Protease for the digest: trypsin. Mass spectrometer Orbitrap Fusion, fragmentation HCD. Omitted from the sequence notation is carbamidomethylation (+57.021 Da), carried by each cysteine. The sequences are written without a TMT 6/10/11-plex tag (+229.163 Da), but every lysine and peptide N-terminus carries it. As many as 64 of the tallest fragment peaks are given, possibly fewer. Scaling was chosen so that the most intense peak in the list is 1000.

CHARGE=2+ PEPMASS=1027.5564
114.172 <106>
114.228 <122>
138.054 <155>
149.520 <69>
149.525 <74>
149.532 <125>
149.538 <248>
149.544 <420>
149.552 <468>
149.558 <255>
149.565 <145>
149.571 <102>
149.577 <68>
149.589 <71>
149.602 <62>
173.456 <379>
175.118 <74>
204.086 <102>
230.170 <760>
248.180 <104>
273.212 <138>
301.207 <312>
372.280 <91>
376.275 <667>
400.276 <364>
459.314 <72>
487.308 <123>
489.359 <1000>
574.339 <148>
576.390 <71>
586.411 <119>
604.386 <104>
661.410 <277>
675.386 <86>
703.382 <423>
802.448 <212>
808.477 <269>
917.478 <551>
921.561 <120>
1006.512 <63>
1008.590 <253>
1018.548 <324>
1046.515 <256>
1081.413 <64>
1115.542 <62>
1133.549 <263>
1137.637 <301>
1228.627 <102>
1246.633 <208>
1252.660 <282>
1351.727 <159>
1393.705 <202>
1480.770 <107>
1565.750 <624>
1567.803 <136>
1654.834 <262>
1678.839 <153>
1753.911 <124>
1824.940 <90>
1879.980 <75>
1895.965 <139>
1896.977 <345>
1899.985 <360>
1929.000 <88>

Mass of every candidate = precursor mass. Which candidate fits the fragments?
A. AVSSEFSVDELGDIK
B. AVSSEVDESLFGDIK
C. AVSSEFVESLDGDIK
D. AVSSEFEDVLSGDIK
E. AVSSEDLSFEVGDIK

Option B: AVSSEVDESLFGDIK.

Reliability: secure
Peak labels: 230.170 is tag ion, 273.212 is a1, 301.207 is b1, 372.280 is a2, 376.275 is y1, 400.276 is b2, 459.314 is a3, 487.308 is b3, 489.359 is y2, 574.339 is b4, 604.386 is y3, 661.410 is y4, 675.386 is a5, 703.382 is b5, 802.448 is b6, 808.477 is y5, 917.478 is b7, 921.561 is y6, 1008.590 is y7, 1018.548 is precursor-H2O++, 1046.515 is b8, 1115.542 is b9-H2O, 1133.549 is b9, 1137.637 is y8, 1228.627 is b10-H2O, 1246.633 is b10, 1252.660 is y9, 1351.727 is y10, 1393.705 is b11, 1480.770 is y11, 1565.750 is b13, 1567.803 is y12, 1654.834 is y13, 1678.839 is b14, 1753.911 is y14